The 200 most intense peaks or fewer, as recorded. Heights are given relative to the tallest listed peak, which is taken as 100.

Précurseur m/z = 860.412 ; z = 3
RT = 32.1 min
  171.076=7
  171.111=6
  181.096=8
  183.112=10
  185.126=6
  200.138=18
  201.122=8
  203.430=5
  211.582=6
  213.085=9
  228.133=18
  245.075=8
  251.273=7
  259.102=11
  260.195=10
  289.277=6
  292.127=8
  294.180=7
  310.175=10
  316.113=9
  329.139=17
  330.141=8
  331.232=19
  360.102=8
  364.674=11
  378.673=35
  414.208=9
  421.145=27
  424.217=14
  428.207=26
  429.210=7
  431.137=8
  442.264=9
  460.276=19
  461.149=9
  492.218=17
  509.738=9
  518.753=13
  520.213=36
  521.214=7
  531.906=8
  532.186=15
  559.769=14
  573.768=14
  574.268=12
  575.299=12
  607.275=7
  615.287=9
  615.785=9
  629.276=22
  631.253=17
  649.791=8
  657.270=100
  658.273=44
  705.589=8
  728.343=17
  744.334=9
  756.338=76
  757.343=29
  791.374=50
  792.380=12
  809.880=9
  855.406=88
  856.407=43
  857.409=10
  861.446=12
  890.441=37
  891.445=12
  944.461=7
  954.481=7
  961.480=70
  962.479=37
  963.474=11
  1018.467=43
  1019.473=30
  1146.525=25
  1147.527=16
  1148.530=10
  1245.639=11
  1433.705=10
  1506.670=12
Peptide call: (pyro)-QGHDVHVVYQTSGNIAVTDDEALK, probability 99%
Mods: cyclisation to pyroglutamate on the N-terminus; Matched intensity: 83%; Bonds covered: 14 of 23; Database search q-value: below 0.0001; Order not fixed by the main ion series: Q1-D4, T11-I15, T18-D19, L23-K24
Annotation: [(171.111, "int. AV"), (183.112, "int. VT-H2O"), (185.126, "int. IA"), (200.138, "int. NI-CO"), (201.122, "int. VT"), (228.133, "int. NI"), (245.075, "int. DE"), (259.102, "int. SGN"), (260.195, "y2"), (292.127, "int. YQ"), (316.113, "int. DEA"), (329.139, "b6++"), (331.232, "y3"), (360.102, "int. DDE"), (378.673, "b7++"), (421.145, "b4"), (428.207, "b8++"), (431.137, "int. DDEA"), (442.264, "y4-H2O"), (460.276, "y4"), (461.149, "int. TDDE"), (492.218, "a5"), (509.738, "b9++"), (520.213, "b5"), (521.214, "b5 isotope"), (573.768, "b10++"), (574.268, "b10++ isotope"), (575.299, "y5"), (615.287, "b11-H2O++"), (615.785, "b11-H2O++ isotope"), (629.276, "a6"), (657.270, "b6"), (658.273, "b6 isotope"), (728.343, "a7"), (744.334, "b14-H2O++"), (756.338, "b7"), (757.343, "b7 isotope"), (791.374, "y7"), (792.380, "y7 isotope"), (809.880, "b15++"), (855.406, "b8"), (856.407, "b8 isotope"), (857.409, "b8 2nd isotope"), (890.441, "y8"), (891.445, "y8 isotope"), (944.461, "y9-NH3"), (961.480, "y9"), (962.479, "y9 isotope"), (963.474, "y9 2nd isotope"), (1018.467, "b9"), (1019.473, "b9 isotope"), (1146.525, "b10"), (1147.527, "b10 isotope"), (1148.530, "b10 2nd isotope"), (1433.705, "y14")]

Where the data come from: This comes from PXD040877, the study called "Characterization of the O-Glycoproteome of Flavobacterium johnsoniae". Sampled organism(s): Flavobacterium johnsoniae UW101. The protease here was trypsin. The measurements were made on Orbitrap Fusion Lumos.